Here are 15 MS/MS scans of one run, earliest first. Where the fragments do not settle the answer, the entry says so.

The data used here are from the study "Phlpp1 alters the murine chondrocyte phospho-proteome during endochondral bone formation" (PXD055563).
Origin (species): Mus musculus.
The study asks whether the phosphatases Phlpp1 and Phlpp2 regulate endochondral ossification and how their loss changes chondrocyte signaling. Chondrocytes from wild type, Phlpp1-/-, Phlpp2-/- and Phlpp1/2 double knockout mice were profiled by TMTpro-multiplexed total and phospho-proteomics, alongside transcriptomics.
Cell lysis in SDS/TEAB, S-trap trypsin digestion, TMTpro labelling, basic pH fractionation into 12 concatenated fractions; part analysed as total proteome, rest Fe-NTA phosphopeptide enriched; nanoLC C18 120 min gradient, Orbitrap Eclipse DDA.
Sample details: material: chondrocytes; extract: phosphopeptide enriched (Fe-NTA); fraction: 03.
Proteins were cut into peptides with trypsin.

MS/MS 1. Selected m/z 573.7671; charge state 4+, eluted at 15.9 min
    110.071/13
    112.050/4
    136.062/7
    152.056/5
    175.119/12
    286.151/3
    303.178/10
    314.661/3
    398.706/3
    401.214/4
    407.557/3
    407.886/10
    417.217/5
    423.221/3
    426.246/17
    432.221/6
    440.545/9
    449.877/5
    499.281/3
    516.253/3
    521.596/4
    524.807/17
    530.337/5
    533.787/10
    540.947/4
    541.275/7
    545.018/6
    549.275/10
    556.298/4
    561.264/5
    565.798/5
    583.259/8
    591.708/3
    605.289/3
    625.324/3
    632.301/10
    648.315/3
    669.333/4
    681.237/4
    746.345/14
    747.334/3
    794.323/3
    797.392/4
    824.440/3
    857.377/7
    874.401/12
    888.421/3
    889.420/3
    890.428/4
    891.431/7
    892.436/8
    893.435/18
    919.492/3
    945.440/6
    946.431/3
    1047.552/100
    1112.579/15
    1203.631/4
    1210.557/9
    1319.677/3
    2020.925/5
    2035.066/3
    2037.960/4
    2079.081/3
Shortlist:
1. (+304.21)-RS(+79.97)VSHGSN(+0.98)HAQNAEEQR (90%)
Protein's organism: Mus musculus
Peak labels: b_8-H3PO4 = 1112.579 | y_6 = 746.345 | Imm-H = 110.071 | y_1 = 175.119 | y_7 = 874.401 | y_5 = 632.301 | p-H3PO4 4+ = 549.275 | y_2 = 303.178 | b_8 = 1210.557 | y_7-NH3 = 857.377 | y_8 = 945.440 | y_3 = 432.221 | y_4 = 561.264 | b_9 3+ = 449.877 | b_2-H3PO4 = 530.337 | b_4-NH3 = 797.392 | b_9-H3PO4 2+ = 625.324 | b_2 2+ = 314.661 | b_4-H2O 2+ = 398.706 | b_7-H3PO4 2+ = 499.281 | y_2-NH3 = 286.151

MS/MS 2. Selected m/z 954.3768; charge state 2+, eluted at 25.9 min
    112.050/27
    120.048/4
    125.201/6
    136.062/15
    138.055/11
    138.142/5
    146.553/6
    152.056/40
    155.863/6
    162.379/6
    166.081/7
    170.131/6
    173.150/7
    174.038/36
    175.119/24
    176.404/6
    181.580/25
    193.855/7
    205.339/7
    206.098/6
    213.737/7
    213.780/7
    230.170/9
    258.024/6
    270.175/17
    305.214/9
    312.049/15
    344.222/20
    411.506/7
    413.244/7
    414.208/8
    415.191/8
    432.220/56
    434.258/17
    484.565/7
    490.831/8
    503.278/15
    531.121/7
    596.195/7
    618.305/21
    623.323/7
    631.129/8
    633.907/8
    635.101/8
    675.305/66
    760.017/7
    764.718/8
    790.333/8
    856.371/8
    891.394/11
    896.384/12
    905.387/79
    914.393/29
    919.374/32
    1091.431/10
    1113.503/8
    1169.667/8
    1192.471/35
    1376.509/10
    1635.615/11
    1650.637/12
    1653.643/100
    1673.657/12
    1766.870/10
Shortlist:
1. (+304.21)-ES(+79.97)DTGDEDQDQER (99%)
Protein's organism: Mus musculus
Termini: one end was not made by the enzyme
Peak labels: p-H3PO4 2+ = 905.387 | y_5 = 675.305 | y_3 = 432.220 | y_10 = 1192.471 | y_7 = 919.374 | y_1 = 175.119 | b_3-H3PO4 = 618.305 | b_1 = 434.258 | b_2-H3PO4 = 503.278 | b_6-H3PO4 = 891.394 | y_9 = 1091.431 | y_12-H3PO4 = 1376.509 | cleaved tag = 305.214 | y_3-H2O = 414.208 | y_3-NH3 = 415.191 | y_6 = 790.333

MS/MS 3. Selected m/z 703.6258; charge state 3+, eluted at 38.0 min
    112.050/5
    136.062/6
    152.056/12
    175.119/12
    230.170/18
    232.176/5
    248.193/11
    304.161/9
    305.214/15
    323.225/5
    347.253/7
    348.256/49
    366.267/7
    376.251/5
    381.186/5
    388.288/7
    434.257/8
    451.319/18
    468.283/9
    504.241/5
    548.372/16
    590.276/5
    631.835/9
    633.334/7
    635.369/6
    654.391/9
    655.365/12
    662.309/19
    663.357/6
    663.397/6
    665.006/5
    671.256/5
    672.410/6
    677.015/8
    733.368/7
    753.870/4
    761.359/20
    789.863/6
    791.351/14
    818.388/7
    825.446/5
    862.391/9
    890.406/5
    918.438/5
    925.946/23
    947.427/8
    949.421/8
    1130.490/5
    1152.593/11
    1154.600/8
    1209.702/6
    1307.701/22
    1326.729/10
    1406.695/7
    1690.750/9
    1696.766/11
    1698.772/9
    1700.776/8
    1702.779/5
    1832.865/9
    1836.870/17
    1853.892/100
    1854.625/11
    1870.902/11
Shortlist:
1. (+304.21)-EES(+79.97)EEGNSAESAAEER selected as M+1 (99%)
Protein's organism: Mus musculus
Peak labels: b_4-H3PO4 = 761.359 | y_6 = 662.309 | cleaved tag = 305.214 | y_7 = 791.351 | y_1 = 175.119 | y_2 = 304.161 | y_8 = 862.391 | b_1 = 434.257 | b_6-H3PO4 = 947.427 | y_9 = 949.421 | b_5-H3PO4 = 890.406 | y_4 = 504.241

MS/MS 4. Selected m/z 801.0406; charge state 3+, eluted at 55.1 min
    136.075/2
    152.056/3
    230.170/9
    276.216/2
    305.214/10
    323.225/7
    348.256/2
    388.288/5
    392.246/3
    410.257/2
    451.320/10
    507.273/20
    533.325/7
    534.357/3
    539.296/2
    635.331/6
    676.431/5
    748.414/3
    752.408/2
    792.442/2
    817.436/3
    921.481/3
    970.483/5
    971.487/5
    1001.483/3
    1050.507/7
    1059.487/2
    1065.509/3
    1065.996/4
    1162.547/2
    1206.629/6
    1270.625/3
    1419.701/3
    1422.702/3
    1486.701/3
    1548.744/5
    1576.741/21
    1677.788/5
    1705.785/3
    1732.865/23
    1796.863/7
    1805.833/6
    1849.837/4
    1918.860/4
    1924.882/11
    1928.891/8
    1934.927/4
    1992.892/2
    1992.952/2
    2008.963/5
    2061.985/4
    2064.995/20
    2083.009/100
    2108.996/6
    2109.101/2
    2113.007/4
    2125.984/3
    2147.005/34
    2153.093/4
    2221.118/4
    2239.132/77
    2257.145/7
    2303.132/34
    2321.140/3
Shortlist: none found

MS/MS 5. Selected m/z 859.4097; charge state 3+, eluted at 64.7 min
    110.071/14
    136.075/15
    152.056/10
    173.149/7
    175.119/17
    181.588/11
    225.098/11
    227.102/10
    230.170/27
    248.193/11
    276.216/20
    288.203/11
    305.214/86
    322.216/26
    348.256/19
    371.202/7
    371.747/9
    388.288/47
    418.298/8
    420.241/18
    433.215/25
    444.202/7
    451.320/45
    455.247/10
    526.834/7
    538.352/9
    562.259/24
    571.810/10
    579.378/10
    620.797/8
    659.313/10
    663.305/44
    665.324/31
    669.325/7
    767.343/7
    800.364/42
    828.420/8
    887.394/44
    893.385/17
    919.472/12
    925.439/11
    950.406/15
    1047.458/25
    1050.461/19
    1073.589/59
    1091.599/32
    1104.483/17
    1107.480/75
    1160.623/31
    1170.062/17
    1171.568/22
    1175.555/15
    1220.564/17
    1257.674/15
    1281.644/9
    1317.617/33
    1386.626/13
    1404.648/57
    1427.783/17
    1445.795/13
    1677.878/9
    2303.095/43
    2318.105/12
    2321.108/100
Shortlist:
1. (+304.21)-LRS(+79.97)VSEDSPLGYSHTEGNSR selected as M+1 (99%)
Protein's organism: Mus musculus
Peak labels: cleaved tag = 305.214 | y_10 = 1107.480 | b_7-H3PO4 = 1073.589 | y_13 = 1404.648 | y_6 = 663.305 | y_8 = 887.394 | y_7 = 800.364 | y_12 = 1317.617 | b_8-H3PO4 = 1160.623 | b_3-H3PO4 2+ = 322.216 | y_4 = 433.215 | y_5 = 562.259 | b_7 = 1171.568 | y_9 = 1050.461 | y_1 = 175.119 | y_11 = 1220.564 | b_11-H3PO4 = 1427.783 | Imm-Y = 136.075 | b_9-H3PO4 = 1257.674 | Imm-H = 110.071 | y_13-H2O = 1386.626 | internal-SH = 225.098 | y_12 2+ = 659.313 | b_5-H2O 2+ = 455.247 | b_4-H3PO4 2+ = 371.747 | b_13-H3PO4 = 1677.878 | b_1 = 418.298 | b_8-H2O 2+ = 620.797 | b_3 2+ = 371.202 | y_8 2+ = 444.202 | b_9-H2O 2+ = 669.325

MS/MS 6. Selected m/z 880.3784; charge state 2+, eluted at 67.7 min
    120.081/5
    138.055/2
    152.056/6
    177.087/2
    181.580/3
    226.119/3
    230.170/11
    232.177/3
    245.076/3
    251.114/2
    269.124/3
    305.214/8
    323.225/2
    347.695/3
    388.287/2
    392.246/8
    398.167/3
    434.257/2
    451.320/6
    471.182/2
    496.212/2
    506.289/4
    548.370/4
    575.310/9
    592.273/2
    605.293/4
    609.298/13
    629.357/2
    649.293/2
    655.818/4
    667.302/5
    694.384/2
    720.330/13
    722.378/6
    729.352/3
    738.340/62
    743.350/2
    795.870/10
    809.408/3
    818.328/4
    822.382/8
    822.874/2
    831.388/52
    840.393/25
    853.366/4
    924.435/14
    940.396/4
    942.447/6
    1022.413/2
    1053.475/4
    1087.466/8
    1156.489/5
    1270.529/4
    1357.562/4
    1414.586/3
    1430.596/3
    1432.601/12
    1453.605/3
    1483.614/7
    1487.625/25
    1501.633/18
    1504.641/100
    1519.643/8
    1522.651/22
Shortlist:
1. (+304.21)-SNS(+79.97)FSDEREFSA (99%)
Protein's organism: Mus musculus
Termini: one end was not made by the enzyme
Peak labels: y_6 = 738.340 | p-H3PO4 2+ = 831.388 | b_6-H3PO4 = 924.435 | y_6-H2O = 720.330 | y_5 = 609.298 | b_3-H3PO4 = 575.310 | y_9 = 1087.466 | b_1 = 392.246 | cleaved tag = 305.214 | b_4-H3PO4 = 722.378 | Imm-F = 120.081 | y_10-H3PO4 = 1156.489 | b_8-H3PO4 2+ = 605.293 | y_11-H3PO4 = 1270.529 | y_8 = 940.396 | b_2 = 506.289 | y_7 = 853.366 | b_7-H3PO4 = 1053.475 | b_5-H3PO4 = 809.408 | b_10-H3PO4 2+ = 743.350 | y_5-NH3 = 592.273 | y_2 = 177.087 | b_6 = 1022.413

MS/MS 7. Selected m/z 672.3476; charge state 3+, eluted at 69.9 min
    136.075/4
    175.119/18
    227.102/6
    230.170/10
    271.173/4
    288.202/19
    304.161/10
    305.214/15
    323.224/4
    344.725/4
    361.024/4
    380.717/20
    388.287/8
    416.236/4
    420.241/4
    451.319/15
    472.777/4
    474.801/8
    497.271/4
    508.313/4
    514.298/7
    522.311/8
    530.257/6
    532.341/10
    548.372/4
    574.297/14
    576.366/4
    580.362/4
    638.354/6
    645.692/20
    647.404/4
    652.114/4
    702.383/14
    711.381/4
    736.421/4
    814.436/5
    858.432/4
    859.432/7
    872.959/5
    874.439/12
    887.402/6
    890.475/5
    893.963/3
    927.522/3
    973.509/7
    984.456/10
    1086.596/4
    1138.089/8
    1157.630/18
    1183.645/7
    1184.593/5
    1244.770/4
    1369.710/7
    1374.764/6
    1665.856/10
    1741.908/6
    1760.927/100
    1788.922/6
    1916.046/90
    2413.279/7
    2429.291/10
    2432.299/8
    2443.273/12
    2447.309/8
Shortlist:
1. (+304.21)-SRPDALVYS(+79.97)QPEIR (99%)
Protein's organism: Mus musculus
Termini: one end was not made by the enzyme
Peak labels: b_4 2+ = 380.717 | y_2 = 288.202 | y_10-H3PO4 = 1157.630 | y_1 = 175.119 | cleaved tag = 305.214 | b_10-H3PO4 2+ = 702.383 | y_7-H3PO4 = 874.439 | b_7 2+ = 522.311 | y_12-H3PO4 = 1369.710 | y_8-H3PO4 = 973.509 | y_4 = 514.298 | b_9-H3PO4 2+ = 638.354 | b_5-NH3 = 814.436 | y_2-NH3 = 271.173 | Imm-Y = 136.075 | b_5 2+ = 416.236 | y_4-NH3 = 497.271 | y_6-H3PO4 = 711.381 | b_6 2+ = 472.777 | y_9-H3PO4 = 1086.596 | b_6-NH3 = 927.522

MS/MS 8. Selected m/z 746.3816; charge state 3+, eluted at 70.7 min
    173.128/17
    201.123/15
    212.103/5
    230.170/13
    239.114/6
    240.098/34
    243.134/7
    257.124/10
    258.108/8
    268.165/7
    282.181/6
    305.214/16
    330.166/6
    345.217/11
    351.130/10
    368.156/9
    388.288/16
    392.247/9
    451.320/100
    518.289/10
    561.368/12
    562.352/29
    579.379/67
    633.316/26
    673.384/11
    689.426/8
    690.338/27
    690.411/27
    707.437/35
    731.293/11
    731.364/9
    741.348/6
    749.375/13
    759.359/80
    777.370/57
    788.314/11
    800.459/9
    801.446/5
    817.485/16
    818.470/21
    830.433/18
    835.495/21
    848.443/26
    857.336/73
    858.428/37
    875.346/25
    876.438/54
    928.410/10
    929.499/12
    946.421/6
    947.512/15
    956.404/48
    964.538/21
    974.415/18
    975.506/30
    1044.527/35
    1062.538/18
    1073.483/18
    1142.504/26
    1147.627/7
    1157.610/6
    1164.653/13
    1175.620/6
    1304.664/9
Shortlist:
1. (+304.21)-SGSN(+0.98)GS(+79.97)VVSLEQQQK(+304.21) (90%)
Protein's organism: Mus musculus
Peak labels: y_1 = 451.320 | b_6-H2O = 857.336 | y_2 = 579.379 | b_6-H3PO4 = 777.370 | b_7-H3PO4 = 876.438 | b_7-H2O = 956.404 | y_3 = 707.437 | internal-EQ-H2O = 240.098 | b_8-H3PO4 = 975.506 | y_2-NH3 = 562.352 | b_5-H2O = 690.338 | y_3-NH3 = 690.411 | b_4-H2O = 633.316 | b_9-H2O = 1142.504 | b_6 = 875.346 | y_4-NH3 = 818.470 | y_4 = 835.495 | y_5 = 964.538 | b_8 = 1073.483 | b_9-H3PO4 = 1062.538 | b_7 = 974.415 | internal-SL-CO = 173.128 | cleaved tag = 305.214 | y_4-H2O = 817.485 | y_5-NH3 = 947.512 | internal-SL = 201.123 | y_7 = 1164.653 | y_2-H2O = 561.368 | y_9-NH3 2+ = 673.384 | internal-QQ = 257.124 | b_3-H2O = 518.289 | b_1 = 392.247 | b_11-H3PO4 = 1304.664 | internal-EQ = 258.108 | y_3-H2O = 689.426 | y_7-NH3 = 1147.627 | internal-LE = 243.134 | internal-SLE = 330.166 | a_7 = 946.421 | b_10-H3PO4 = 1175.620

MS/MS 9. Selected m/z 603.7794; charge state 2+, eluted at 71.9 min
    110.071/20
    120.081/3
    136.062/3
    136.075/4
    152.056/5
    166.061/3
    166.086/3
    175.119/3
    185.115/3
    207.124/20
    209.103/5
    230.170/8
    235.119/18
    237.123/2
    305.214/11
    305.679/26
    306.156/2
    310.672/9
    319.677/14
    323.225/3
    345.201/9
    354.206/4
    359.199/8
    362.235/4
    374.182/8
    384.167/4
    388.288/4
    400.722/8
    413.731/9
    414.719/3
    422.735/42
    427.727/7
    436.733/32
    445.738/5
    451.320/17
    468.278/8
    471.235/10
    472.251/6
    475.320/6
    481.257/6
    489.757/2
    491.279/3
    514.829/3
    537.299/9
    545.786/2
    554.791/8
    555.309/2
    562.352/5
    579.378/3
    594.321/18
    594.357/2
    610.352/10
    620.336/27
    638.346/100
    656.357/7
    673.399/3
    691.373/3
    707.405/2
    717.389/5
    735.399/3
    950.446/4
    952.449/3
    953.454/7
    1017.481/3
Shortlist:
1. (+304.21)-YST(+79.97)PHAF (95%)
2. (+304.21)-YS(+79.97)TPHAF (5%)
The fragments leave the site open.
Protein's organism: Mus musculus
Termini: one end was not made by the enzyme
Peak labels under the best match: b_3-H3PO4 = 638.346 | b_5-H3PO4 2+ = 436.733 | Imm-H = 110.071 | cleaved tag = 305.214 | y_4 = 471.235 | b_2-H2O = 537.299 | p-H3PO4 2+ = 554.791 | b_1 = 468.278 | y_3 = 374.182 | b_6-H3PO4 2+ = 472.251 | Imm-Y = 136.075 | y_1 = 166.086 | Imm-F = 120.081 | b_4-H3PO4 = 735.399 | y_2 = 237.123 | b_2 = 555.309 | internal-PHA = 306.156

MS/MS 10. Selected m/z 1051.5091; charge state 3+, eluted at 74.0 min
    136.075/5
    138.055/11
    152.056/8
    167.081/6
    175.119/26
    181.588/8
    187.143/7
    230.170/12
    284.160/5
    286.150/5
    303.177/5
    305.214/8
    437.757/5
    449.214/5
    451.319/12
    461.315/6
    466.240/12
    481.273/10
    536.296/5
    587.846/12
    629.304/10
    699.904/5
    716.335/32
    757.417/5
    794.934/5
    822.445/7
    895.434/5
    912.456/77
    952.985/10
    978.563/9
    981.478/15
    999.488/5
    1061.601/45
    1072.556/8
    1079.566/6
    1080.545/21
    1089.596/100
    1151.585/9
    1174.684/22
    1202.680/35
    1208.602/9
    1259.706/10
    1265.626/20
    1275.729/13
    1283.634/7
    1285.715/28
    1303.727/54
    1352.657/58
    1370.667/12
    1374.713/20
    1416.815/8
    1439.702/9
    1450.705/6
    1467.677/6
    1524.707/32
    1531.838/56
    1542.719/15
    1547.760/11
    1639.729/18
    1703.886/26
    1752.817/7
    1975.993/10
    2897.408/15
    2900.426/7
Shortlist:
1. (+304.21)-RLMELLNETSPSSQETHDSPFC(+57.02)LR selected as M+1 (25%)
2. (+304.21)-RLMELLNETSPSSQ(+0.98)ETHDSPFC(+57.02)LR (20%)
The extra dalton could be deamidation or an isotope peak.
Peak labels under the best match: b_21 2+ = 1352.657 | b_8 = 1303.727 | b_8-H2O = 1285.715 | y_1 = 175.119 | b_7 = 1174.684 | a_8 = 1275.729 | b_7 2+ = 587.846 | cleaved tag = 305.214 | b_1 = 461.315 | b_11 2+ = 794.934

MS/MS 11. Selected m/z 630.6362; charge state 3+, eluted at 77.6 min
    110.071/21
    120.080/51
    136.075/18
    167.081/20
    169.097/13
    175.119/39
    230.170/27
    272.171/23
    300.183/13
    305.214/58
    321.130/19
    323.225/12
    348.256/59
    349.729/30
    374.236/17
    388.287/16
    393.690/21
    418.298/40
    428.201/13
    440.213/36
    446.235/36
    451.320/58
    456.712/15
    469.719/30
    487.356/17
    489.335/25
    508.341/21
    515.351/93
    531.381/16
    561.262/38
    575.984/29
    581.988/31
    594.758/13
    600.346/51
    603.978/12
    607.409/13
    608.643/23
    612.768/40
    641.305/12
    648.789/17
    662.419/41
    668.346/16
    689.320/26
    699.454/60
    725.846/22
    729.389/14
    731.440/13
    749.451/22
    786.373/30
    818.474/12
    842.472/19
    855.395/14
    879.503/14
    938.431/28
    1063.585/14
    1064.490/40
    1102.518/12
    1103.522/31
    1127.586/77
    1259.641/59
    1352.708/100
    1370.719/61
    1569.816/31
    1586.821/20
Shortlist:
1. (+304.21)-PLFSSTS(+79.97)PQDSSPR (95%)
Peak labels: b_2 = 515.351 | cleaved tag = 305.214 | Imm-F = 120.080 | b_3 = 662.419 | y_1 = 175.119 | y_5 = 561.262 | y_4 = 446.235 | y_7 = 786.373 | y_6 = 689.320 | y_2 = 272.171 | b_4 = 749.451 | y_7 2+ = 393.690 | a_2 = 487.356 | y_8-H3PO4 = 855.395 | b_4-H2O = 731.440 | y_8-H3PO4 2+ = 428.201 | b_5-H2O = 818.474

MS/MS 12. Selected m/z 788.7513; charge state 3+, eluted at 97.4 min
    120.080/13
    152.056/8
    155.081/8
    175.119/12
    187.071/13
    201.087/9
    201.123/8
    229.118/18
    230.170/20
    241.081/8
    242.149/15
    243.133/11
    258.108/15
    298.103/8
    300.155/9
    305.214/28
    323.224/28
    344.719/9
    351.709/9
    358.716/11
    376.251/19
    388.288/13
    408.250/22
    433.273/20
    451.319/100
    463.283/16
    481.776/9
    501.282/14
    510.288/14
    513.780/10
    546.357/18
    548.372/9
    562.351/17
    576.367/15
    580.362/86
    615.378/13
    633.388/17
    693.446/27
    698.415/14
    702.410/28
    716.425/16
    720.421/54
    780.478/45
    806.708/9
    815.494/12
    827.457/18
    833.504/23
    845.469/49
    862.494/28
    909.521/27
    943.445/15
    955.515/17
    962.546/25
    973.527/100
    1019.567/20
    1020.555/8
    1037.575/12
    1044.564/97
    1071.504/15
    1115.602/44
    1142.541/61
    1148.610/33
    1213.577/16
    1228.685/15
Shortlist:
1. (+304.21)-QLST(+79.97)EQAALQESLEK(+304.21) selected as M+1 (70%)
2. (+304.21)-QLS(+79.97)TEQAALQESLEK(+304.21) selected as M+1 (30%)
The fragments leave the site open.
Protein's organism: Mus musculus
Peak labels under the best match: y_1 = 451.319 | b_6-H3PO4 = 973.527 | b_7-H3PO4 = 1044.564 | y_2 = 580.362 | b_7 = 1142.541 | b_5-H3PO4 = 845.469 | y_4 = 780.478 | b_8-H3PO4 = 1115.602 | cleaved tag = 305.214 | y_3 = 693.446 | y_5 = 909.521 | b_1 = 433.273 | y_6-H2O = 1019.567 | b_2 = 546.357 | b_3 = 633.388 | y_2-H2O = 562.351 | b_8 = 1213.577 | b_4-H3PO4 = 716.425 | internal-LQ = 242.149 | b_9-H3PO4 = 1228.685 | b_5 = 943.445 | internal-EQ = 258.108 | b_6 = 1071.504 | y_6-H2O 2+ = 510.288 | b_3-H2O = 615.378 | y_6 = 1037.575 | internal-LE = 243.133 | internal-LS = 201.123 | y_6-NH3 = 1020.555

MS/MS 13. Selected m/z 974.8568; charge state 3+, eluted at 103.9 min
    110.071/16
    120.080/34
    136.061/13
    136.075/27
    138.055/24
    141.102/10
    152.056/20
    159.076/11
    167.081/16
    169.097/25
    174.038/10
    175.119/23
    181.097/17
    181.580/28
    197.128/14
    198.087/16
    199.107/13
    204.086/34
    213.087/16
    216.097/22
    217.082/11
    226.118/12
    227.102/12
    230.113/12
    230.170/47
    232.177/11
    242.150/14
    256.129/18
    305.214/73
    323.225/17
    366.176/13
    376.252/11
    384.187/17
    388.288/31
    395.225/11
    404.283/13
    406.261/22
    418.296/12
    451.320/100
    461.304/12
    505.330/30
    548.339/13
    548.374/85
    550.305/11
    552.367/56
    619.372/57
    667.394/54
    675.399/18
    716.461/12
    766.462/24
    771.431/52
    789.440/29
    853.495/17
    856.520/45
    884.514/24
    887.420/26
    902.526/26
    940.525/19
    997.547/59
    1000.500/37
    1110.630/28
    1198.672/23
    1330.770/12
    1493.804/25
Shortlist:
1. (+304.21)-TVTS(+79.97)GGIQSVLPASQLGSSVDTK(+304.21) selected as M+2 (65%)
2. (+304.21)-TVT(+79.97)SGGIQSVLPASQLGSSVDTK(+304.21) selected as M+2 (35%)
The fragments leave the site open.
Protein's organism: Mus musculus
Peak labels under the best match: y_1 = 451.320 | cleaved tag = 305.214 | y_7 = 997.547 | y_2 = 552.367 | y_3 = 667.394 | b_7 = 1000.500 | b_2 = 505.330 | b_6-H3PO4 = 789.440 | y_8 = 1110.630 | b_7-H3PO4 = 902.526 | b_6 = 887.420 | y_12 = 1493.804 | y_4 = 766.462 | b_1 = 406.261 | y_6 = 940.525 | b_4-H3PO4 = 675.399 | internal-PAS = 256.129 | internal-PASQ = 384.187 | y_5 = 853.495

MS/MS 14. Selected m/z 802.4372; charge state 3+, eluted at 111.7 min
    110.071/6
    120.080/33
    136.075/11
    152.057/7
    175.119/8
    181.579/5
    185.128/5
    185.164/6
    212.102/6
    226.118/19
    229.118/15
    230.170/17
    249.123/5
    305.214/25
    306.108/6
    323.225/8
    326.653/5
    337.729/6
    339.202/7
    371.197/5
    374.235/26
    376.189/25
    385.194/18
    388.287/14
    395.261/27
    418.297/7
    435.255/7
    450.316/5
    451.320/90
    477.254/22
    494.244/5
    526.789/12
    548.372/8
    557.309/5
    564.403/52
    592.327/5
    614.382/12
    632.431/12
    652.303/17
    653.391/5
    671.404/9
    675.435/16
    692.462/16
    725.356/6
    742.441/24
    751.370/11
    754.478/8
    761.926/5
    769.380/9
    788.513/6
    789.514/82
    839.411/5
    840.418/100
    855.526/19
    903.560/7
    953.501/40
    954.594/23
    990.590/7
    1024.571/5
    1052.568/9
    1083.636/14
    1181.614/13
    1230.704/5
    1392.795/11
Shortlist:
1. (+304.21)-S(+79.97)PTVALVEFSSNPQLK(+304.21) (99%)
Protein's organism: Mus musculus
Termini: one end was not made by the enzyme
Peak labels: b_5 = 840.418 | y_1 = 451.320 | y_4 = 789.514 | y_2 = 564.403 | b_6 = 953.501 | Imm-F = 120.080 | y_4 2+ = 395.261 | cleaved tag = 305.214 | internal-VEF = 376.189 | b_5-H3PO4 = 742.441 | b_7-H3PO4 = 954.594 | b_6-H3PO4 = 855.526 | internal-PQ = 226.118 | b_3-H2O = 652.303 | y_3-NH3 = 675.435 | y_3 = 692.462 | internal-VE = 229.118 | b_8-H3PO4 = 1083.636 | b_8 = 1181.614 | b_4-H2O = 751.370 | b_4-H3PO4 = 671.404 | b_7 = 1052.568 | b_4 = 769.380 | y_5 = 903.560 | internal-PQL = 339.202 | y_6 = 990.590 | internal-NP = 212.102 | internal-AL = 185.128 | a_7 = 1024.571 | b_9-H3PO4 = 1230.704

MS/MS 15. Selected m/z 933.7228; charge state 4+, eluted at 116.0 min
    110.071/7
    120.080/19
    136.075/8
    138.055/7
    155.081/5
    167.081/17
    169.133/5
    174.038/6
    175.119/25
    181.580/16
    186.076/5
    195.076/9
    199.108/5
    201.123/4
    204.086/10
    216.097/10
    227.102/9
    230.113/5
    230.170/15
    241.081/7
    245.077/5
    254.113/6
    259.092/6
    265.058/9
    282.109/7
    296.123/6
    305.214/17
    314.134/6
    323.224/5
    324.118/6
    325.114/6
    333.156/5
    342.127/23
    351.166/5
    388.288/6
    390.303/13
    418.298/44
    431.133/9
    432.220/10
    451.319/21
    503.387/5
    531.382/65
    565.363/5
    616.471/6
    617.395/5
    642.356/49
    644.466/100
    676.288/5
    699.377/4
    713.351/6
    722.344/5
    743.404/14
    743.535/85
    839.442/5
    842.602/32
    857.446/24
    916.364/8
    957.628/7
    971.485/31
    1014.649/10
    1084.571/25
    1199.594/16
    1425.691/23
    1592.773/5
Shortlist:
1. (+304.21)-ILLVVN(+0.98)GS(+79.97)TQATNLEPSPSPEDLNNTPLGAER (90%)
Protein's organism: Mus musculus
Peak labels: b_3 = 644.466 | b_4 = 743.535 | b_2 = 531.382 | y_6 = 642.356 | b_1 = 418.298 | b_5 = 842.602 | y_9 = 971.485 | y_10 = 1084.571 | y_1 = 175.119 | y_8 = 857.446 | internal-PED = 342.127 | y_13 = 1425.691 | cleaved tag = 305.214 | y_11 = 1199.594 | y_7 = 743.404 | a_1 = 390.303 | y_4 = 432.220 | internal-TN = 216.097 | b_7 = 1014.649 | internal-EP = 227.102 | b_6 = 957.628 | internal-EPS-H2O = 296.123 | y_13 2+ = 713.351 | a_3 = 616.471 | internal-PED-H2O = 324.118 | internal-EPS = 314.134 | internal-TP = 199.108 | internal-ED = 245.077 | a_2 = 503.387 | internal-TQ = 230.113 | y_8-H2O = 839.442